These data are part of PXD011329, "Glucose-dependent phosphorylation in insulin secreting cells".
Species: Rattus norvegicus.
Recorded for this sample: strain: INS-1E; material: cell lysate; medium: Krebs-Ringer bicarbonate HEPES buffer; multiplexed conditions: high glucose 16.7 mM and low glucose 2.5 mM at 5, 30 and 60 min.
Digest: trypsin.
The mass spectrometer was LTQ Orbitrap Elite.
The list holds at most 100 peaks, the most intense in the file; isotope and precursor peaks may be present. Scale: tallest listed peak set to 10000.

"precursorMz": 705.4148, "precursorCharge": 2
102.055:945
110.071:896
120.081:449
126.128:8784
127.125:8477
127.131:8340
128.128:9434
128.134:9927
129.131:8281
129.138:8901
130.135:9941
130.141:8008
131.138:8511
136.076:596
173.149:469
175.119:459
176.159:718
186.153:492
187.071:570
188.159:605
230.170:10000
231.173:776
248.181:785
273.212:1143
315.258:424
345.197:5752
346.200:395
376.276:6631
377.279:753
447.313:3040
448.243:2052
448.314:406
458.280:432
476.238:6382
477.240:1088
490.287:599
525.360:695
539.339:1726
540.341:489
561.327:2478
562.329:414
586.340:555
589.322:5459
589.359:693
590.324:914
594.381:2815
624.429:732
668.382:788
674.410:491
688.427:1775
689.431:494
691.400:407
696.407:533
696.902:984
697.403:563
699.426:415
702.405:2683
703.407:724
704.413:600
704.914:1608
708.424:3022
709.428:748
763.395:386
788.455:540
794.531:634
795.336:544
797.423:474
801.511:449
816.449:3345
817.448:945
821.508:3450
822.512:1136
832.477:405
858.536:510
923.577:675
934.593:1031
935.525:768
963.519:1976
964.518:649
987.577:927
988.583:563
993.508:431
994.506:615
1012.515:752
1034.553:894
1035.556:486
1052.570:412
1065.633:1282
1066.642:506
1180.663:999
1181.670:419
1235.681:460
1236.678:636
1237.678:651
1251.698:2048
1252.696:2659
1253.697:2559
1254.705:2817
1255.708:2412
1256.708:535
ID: [TMT6plex]-DMILNFAK[TMT6plex]
Reliability: very strong, 99%
PTMs: a TMT 6/10/11-plex tag on the N-terminus and a TMT 6/10/11-plex tag on K8; Formula: C59[13C]8H110N12[15N]2O16S; Calculated monoisotopic mass: 1408.8154 Da; Matched intensity: 79%; Bond coverage: 7 of 7; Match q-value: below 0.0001; From protein: 6-phosphofructo-2-kinase/fructose-2,6-bisphosphatase 2 (Pfkfb2, Q9JJH5); Position in protein: 141-148; Observed mass: 1408.815 Da; Order not shown by the fragments: none
Annotation: {"120.081": "imm. F", "126.128": "tag reporter", "127.125": "tag reporter", "127.131": "tag reporter", "128.128": "tag reporter", "128.134": "tag reporter", "129.131": "tag reporter", "129.138": "tag reporter", "130.135": "tag reporter", "130.141": "tag reporter", "131.138": "tag reporter", "230.170": "cleaved tag", "231.173": "cleaved tag isotope", "345.197": "b1", "346.200": "b1 isotope", "376.276": "y1", "377.279": "y1 isotope", "447.313": "y2", "448.243": "a2", "448.314": "y2 isotope", "476.238": "b2", "477.240": "b2 isotope", "561.327": "a3", "562.329": "a3 isotope", "589.322": "b3", "590.324": "b3 isotope", "594.381": "y3", "674.410": "a4", "691.400": "y4-NH3", "696.407": "precursor-H2O++", "696.902": "precursor-NH3++", "697.403": "precursor-NH3++ isotope", "702.405": "b4", "703.407": "b4 isotope", "704.413": "b4 2nd isotope", "708.424": "y4", "709.428": "y4 isotope", "788.455": "a5", "816.449": "b5", "817.448": "b5 isotope", "821.508": "y5", "822.512": "y5 isotope", "934.593": "y6", "935.525": "a6", "963.519": "b6", "964.518": "b6 isotope", "1034.553": "b7", "1035.556": "b7 isotope", "1065.633": "y7", "1066.642": "y7 isotope"}